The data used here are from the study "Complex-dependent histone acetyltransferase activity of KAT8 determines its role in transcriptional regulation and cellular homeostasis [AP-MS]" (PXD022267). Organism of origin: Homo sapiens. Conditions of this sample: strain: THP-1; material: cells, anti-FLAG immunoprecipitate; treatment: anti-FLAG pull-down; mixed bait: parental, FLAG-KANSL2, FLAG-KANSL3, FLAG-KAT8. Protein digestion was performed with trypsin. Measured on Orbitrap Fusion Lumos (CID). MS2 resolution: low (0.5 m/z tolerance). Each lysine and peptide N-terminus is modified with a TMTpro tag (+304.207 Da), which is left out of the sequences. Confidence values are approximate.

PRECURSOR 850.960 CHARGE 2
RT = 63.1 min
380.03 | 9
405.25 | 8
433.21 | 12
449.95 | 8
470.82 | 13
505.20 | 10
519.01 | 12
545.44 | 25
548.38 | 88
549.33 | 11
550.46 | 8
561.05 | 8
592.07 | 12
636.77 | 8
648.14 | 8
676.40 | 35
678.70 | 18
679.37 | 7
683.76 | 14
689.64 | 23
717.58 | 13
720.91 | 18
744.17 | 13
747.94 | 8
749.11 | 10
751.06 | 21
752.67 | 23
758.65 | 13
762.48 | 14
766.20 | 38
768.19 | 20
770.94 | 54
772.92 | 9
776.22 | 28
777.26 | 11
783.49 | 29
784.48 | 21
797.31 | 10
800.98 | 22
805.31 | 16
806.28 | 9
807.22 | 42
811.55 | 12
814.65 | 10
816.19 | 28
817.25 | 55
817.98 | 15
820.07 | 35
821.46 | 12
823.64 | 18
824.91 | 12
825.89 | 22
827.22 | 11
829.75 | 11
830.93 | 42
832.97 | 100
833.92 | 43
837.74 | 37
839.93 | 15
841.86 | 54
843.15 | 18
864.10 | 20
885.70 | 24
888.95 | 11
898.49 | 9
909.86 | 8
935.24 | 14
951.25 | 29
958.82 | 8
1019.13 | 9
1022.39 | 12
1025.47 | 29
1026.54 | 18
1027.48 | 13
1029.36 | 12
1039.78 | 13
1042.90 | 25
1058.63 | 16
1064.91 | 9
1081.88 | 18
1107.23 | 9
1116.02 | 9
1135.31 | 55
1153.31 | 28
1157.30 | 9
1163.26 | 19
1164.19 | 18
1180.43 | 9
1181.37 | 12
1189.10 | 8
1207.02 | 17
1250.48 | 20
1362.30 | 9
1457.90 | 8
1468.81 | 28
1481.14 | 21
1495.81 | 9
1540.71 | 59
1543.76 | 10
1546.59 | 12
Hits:
#1 QQDTSASMPK 0.99
Modifications: only the fixed ones
Elemental formula: C59[13C]14H123N15[15N]4O24S
Theoretical neutral mass: 1699.9060 Da
Bond coverage: 7 of 9
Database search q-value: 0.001
Neutral mass: 1699.905 Da
Peak labels: y2 548.38, y3 679.37, y4 766.20, y5 837.74, y7 1025.47, b1 433.21, b3 676.40, b6 935.24, b7 1022.39, b9 1250.48, a1 405.25, p-H2O(2+) 841.86, y2+i 549.33, y7+i 1026.54